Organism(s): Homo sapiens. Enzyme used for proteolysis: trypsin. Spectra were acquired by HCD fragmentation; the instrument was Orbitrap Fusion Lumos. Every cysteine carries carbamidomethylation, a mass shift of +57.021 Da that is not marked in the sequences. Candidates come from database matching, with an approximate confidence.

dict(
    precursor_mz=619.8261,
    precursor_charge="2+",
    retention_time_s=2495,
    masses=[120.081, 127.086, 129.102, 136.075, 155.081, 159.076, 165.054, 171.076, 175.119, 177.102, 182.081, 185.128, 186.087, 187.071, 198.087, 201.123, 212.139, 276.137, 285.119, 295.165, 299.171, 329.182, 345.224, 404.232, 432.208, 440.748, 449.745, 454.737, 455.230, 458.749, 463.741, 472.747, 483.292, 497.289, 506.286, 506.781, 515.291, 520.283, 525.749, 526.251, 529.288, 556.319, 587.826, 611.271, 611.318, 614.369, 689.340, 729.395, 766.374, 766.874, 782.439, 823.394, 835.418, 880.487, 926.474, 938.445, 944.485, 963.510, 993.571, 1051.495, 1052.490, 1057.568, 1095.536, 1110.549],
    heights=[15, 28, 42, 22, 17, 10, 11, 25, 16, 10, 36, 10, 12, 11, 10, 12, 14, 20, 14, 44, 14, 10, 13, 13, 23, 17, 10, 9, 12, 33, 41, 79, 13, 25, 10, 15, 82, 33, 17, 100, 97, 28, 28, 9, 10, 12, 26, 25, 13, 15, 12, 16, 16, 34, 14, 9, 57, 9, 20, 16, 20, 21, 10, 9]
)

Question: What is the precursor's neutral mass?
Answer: The neutral mass is 1237.638 Da, from (m/z − 1.00728) × 2.

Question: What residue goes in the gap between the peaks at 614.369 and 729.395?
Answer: Delta = 115.026; match: aspartate (D) (residue mass 115.027).

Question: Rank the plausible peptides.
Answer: KM[Oxidation]KPLDGSALY
Conf.: high

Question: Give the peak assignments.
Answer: 182.08 y1 | 295.17 y2 | 835.42 y8 | 963.51 y9 | 1110.55 y10 | 276.14 b2 | 404.23 b3 | 614.37 b5 | 729.40 b6 | 944.49 b9 | 472.75 b9(2+) | 1057.57 b10 | 529.29 b10(2+) | 212.14 b2-CH4SO | 299.17 b5-NH3(2+) | 880.49 b9-CH4SO | 926.47 b9-H2O | 463.74 b9-H2O(2+) | 993.57 b10-CH4SO | 520.28 b10-H2O(2+) | 587.83 parent-CH4SO(2+) | 329.18 internal GSAL | 136.08 imm(Y)